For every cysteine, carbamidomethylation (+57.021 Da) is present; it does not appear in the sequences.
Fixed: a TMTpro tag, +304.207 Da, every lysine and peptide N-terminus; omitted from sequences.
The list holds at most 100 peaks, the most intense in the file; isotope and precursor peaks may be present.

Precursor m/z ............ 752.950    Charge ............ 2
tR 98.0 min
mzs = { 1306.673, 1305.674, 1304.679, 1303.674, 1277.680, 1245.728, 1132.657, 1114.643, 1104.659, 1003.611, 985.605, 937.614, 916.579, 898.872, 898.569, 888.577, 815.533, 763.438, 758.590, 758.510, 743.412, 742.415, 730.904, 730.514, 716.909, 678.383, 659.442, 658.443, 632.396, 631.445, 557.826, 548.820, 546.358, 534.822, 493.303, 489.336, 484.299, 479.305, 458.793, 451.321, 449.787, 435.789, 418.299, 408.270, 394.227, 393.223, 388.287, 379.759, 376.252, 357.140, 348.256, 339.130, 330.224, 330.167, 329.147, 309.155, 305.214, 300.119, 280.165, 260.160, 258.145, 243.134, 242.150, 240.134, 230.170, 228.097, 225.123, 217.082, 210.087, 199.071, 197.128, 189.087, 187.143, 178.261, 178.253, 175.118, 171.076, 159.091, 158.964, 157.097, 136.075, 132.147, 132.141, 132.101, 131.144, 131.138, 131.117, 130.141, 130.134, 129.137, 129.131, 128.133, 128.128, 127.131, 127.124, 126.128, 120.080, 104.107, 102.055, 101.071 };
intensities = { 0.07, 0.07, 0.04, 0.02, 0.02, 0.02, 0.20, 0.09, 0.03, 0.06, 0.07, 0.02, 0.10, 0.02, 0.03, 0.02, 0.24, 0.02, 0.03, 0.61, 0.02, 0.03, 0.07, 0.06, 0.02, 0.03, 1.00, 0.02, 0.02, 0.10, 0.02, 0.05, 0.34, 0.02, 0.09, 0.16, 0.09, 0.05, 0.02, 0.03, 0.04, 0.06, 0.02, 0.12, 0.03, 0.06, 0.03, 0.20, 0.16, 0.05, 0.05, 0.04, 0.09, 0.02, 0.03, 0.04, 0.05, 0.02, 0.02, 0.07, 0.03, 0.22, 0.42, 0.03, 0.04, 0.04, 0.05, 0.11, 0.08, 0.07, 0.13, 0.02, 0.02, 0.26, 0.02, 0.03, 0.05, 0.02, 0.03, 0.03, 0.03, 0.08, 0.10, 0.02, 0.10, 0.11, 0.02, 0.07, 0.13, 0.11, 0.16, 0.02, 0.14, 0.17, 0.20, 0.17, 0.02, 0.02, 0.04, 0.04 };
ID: ALGLVGTSELQL
Match probability: 0.99
PTMs: only the fixed ones | Elemental formula: C61[13C]7H118N14[15N]2O21 | Theoretical neutral mass: 1503.8833 Da | Intensity explained: 70% | Cleavages seen: 10 of 11 | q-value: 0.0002 | Organism: Mus musculus | Neutral mass: 1503.885 Da | Residues the ladder does not order: Q11-L12
Fragment matches:
101.071  immonium Q
102.055  immonium E
126.128  tag reporter
127.124  tag reporter
127.131  tag reporter
128.128  tag reporter
128.133  tag reporter
129.131  tag reporter
129.137  tag reporter
130.134  tag reporter
130.141  tag reporter
131.138  tag reporter
131.144  tag reporter
132.141  tag reporter
132.147  tag reporter
157.097  int VG
171.076  int TS-H2O
189.087  int TS
199.071  int SE-H2O
217.082  int SE
240.134  int VGT-H2O
242.150  y2-H2O
243.134  y2-NH3
258.145  int VGT
260.160  y2
305.214  tag ion
330.167  int SEL
348.256  a1
376.252  b1
489.336  b2
546.358  b3
631.445  a4
659.442  b4
730.514  a5
758.510  b5
815.533  b6
898.569  b7-H2O
916.579  b7
985.605  b8-H2O
1003.611  b8
1104.659  a9
1114.643  b9-H2O
1132.657  b9
1245.728  b10

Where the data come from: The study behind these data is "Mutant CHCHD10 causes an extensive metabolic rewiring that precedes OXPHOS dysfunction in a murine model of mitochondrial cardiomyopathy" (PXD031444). The sample comes from Mus musculus. Recorded for this sample: material: heart. Protein digestion was performed with trypsin. MS instrument: Orbitrap Fusion Lumos | fragmentation: HCD.